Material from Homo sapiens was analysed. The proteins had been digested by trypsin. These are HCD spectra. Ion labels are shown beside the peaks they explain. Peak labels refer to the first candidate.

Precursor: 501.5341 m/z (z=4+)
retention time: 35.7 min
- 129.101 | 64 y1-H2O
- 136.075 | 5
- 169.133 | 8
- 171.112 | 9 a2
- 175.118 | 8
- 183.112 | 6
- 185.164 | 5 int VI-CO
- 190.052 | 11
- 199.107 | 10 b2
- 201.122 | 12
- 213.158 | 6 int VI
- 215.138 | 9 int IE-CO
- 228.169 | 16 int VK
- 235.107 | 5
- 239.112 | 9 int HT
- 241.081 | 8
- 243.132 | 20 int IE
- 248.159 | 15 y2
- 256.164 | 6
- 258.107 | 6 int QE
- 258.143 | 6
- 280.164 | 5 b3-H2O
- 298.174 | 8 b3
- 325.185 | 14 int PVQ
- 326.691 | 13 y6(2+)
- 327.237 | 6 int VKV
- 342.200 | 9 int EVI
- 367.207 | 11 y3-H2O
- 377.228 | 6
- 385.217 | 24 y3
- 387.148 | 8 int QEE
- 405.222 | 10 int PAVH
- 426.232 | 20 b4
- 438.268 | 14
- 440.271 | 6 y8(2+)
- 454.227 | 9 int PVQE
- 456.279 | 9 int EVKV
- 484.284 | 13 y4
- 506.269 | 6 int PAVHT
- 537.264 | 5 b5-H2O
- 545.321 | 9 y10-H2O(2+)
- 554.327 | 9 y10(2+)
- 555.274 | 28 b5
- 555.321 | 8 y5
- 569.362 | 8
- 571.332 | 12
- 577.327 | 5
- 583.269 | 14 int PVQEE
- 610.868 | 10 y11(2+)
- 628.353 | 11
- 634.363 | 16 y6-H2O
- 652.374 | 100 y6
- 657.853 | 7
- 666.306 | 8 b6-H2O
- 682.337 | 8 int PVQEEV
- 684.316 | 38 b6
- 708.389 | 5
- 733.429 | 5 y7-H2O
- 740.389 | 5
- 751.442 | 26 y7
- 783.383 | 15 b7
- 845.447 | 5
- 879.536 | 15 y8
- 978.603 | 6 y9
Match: TPVQEEVIEVKVPAVHTK (near certain, 98%)
PTMs: none | Formula: C90H151N23O28 | Error: -1.3 ppm | Matched intensity: 81% | Backbone bonds with an ion: 15 of 17 | Protein match: Titin (TTN, Q8WZ42) | Position in protein: 10148-10165 | Protein's organism: Homo sapiens | Stretches of unproven order: T1-P2, T17-K18